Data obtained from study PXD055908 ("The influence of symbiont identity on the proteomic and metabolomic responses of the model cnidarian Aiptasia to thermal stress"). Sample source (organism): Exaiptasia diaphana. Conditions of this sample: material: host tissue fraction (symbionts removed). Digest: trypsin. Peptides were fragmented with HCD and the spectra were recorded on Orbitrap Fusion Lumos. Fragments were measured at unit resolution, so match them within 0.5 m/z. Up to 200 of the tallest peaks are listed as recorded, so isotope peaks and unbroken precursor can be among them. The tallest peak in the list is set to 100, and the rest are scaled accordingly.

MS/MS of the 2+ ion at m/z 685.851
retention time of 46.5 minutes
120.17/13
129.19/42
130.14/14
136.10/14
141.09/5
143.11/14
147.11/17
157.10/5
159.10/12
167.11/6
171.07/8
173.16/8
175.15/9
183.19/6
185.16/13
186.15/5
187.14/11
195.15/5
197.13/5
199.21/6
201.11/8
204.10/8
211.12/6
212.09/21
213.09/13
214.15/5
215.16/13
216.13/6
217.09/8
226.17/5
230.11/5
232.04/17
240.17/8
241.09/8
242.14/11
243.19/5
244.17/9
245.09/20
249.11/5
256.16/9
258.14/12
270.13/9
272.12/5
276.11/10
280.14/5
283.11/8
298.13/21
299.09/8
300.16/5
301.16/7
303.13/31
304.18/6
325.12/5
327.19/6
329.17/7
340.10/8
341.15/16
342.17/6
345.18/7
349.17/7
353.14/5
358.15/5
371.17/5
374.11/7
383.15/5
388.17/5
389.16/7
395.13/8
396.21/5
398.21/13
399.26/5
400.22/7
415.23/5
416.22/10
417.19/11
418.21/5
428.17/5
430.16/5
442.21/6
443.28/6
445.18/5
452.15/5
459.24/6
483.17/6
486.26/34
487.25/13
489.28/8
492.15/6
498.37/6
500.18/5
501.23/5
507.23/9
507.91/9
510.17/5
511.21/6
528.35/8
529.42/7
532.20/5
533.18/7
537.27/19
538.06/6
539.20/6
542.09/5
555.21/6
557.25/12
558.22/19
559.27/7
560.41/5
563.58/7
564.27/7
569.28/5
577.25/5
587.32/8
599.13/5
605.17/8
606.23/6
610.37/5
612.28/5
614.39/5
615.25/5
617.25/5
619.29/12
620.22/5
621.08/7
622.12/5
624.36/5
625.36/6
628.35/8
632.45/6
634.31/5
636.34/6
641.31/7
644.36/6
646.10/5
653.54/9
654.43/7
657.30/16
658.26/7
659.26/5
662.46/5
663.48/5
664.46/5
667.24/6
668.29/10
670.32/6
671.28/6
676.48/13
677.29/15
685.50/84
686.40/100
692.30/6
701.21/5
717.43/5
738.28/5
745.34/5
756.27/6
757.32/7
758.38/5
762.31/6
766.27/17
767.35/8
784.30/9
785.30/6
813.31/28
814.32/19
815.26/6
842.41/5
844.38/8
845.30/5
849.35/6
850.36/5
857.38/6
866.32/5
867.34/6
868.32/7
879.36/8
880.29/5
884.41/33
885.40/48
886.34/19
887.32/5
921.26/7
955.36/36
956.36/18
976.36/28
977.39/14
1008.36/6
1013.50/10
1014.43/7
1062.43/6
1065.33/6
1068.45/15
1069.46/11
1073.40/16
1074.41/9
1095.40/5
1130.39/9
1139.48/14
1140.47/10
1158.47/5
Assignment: AC[Carbamidomethyl]ALAAGVVC[Carbamidomethyl]GPPK
How sure: 0.99
Modified residues: carbamidomethylation on C2 and carbamidomethylation on C10
Theoretical neutral mass: 1369.6846 Da
Matched intensity: 16%
Source protein: Uncharacterized protein (A0A913YHM7)
Measured neutral mass: 1369.687 Da
Stretches of unproven order: A1-C2, V9-C10
Marked peaks: 147.11 -> y1, 232.04 -> b2, 244.17 -> y2, 303.13 -> b3, 341.15 -> y3, 388.17 -> a4, 398.21 -> y4, 416.22 -> b4, 459.24 -> a5, 558.22 -> y5 or b6, 615.25 -> b7, 657.30 -> y6, 658.26 -> y6 iso1, 756.27 -> y7, 813.31 -> y8, 814.32 -> y8 iso1, 884.41 -> y9, 955.36 -> y10 or b10-H2O, 1068.45 -> y11, 1069.46 -> y11 iso1